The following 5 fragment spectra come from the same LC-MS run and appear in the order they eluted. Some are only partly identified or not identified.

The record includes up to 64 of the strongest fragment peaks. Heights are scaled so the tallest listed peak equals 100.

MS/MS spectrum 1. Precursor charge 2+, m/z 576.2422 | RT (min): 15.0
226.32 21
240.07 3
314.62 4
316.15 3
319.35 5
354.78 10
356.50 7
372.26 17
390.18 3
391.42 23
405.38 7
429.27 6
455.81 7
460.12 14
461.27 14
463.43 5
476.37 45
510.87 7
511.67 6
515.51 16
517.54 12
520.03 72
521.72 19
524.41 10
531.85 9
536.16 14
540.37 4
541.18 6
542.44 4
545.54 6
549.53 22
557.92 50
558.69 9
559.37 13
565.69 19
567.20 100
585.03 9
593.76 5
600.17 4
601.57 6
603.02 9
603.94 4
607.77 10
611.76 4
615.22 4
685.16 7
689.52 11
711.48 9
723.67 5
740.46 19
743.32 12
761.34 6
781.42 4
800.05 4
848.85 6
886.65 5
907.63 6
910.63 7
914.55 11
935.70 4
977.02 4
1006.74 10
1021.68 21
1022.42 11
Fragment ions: 391.42: y3+; 549.53: y5+; 723.67: y6+; 476.37: y10++; 520.03: y11++; 372.26: b5+; 429.27: b6+; 761.34: b9+; 743.32: b9-H2O+; 567.20: p-H2O++
Potential peptides:
1) [+42.0106]-ASGGGGC[+71.0371]SASER (prob. 90%)
Measured neutral mass: 1150.470 Da

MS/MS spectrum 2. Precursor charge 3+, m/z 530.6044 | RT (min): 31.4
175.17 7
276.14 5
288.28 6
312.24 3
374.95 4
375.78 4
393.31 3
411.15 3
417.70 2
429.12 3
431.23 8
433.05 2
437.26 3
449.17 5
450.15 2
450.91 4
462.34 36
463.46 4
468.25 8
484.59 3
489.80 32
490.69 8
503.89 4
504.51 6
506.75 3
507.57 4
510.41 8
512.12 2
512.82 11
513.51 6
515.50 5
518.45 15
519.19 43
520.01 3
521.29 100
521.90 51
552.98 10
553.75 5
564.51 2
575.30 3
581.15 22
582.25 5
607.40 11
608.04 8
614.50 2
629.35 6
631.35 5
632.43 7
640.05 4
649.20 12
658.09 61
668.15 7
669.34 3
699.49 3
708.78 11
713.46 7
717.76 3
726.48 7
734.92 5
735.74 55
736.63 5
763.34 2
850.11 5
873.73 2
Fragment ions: 175.17: y1+; 312.24: y2+; 449.17: y3+; 649.20: y5+; 763.34: y6+; 450.91: y7++; 607.40: y10++; 658.09: y11++; 276.14: b2+; 462.34: b8-H2O++; 708.78: y12++ or b12++
Potential peptides:
1) C[+71.0371]TTSILHNLSHHR (prob. 90%)
Measured neutral mass: 1588.791 Da

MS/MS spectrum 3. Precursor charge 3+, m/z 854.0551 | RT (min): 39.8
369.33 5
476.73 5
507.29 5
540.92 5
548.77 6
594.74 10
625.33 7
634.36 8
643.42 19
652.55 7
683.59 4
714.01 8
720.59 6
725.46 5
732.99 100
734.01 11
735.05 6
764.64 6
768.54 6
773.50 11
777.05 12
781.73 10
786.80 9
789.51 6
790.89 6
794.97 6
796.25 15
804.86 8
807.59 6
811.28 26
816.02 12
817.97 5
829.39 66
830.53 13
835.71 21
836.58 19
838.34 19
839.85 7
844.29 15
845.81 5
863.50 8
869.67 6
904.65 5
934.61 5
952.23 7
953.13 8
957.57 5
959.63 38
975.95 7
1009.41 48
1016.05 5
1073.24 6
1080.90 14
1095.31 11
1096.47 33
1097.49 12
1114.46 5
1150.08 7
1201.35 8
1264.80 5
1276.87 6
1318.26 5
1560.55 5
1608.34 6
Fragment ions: 507.29: y5+; 768.54: y7+; 476.73: y9++; 1009.41: y10+; 540.92: y11++; 732.99: y15++; 789.51: y16++; 817.97: y17++; 959.63: y20++; 1073.24: y22++; 643.42: b7+; 829.39: b9+; 1096.47: b12+; 804.86: b18++; 1150.08: b25++; 838.34: y8-NH3+; 811.28: b9-H2O+; 796.25: b18-H2O++; 830.53: b9+ isotope; 1097.49: b12+ isotope
Potential peptides:
1) GTEAGQVGEPGIPTGEAGPSC[+71.0371]SSASDK (prob. 90%)
Measured neutral mass: 2559.143 Da

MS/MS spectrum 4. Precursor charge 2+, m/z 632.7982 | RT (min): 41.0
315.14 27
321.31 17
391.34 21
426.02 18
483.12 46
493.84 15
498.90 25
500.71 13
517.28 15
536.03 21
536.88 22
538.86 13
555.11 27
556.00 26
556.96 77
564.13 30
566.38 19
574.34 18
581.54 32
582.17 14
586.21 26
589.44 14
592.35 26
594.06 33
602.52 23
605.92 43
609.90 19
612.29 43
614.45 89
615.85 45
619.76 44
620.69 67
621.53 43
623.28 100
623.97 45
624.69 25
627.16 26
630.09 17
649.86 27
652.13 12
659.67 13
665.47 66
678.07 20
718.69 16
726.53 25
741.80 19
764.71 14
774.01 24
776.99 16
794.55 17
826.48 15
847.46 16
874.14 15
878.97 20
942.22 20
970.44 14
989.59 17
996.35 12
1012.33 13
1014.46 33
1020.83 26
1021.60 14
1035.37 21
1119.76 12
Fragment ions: 321.31: y3+; 665.47: y6+; 1014.46: y9+; 589.44: y10++; 483.12: b4-H2O+; 582.17: b5-H2O+; 623.97: p-H2O++
Potential peptides:
1) SYSYVC[+71.0371]GISSK (prob. 90%)
Measured neutral mass: 1263.582 Da

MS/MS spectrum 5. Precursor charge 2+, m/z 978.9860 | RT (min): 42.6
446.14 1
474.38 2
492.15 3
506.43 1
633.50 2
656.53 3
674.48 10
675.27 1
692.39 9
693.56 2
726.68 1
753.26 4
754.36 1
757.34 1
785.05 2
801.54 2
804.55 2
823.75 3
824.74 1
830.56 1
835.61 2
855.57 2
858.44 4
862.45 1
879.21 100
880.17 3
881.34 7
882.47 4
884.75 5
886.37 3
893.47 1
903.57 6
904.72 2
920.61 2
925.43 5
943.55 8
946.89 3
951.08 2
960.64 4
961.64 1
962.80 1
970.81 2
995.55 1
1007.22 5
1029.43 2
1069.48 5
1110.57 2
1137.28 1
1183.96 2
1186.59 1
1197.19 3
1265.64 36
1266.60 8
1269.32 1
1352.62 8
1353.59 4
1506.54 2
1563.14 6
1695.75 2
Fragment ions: 903.57: y8+; 1265.64: y11+; 633.50: y11++; 785.05: y13++; 692.39: b5+; 674.48: b5-H2O+; 879.21: a7+; 693.56: b5+ isotope; 904.72: y8+ isotope; 1266.60: y11+ isotope
Potential peptides:
1) C[+71.0371]DVC[+71.0371]EKSFKSISNLNK (prob. 55%)
2) AEGPLREEFRHEAM[+15.9949]LR (prob. 10%)
Another sequence also explains some of the peaks.
Measured neutral mass: 1955.957 Da

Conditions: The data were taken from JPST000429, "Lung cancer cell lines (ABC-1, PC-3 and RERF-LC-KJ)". Species sampled: Homo sapiens. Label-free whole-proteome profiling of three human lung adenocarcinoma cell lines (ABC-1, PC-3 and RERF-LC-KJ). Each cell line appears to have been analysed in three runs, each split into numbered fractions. Conditions of this sample: strain: RERF-LC-KJ; material: cells; health: lung adenocarcinoma. Digest: trypsin. Mass spectrometer: LTQ Orbitrap. Fragmentation method: CID. Fragment m/z values are accurate only to about 0.5.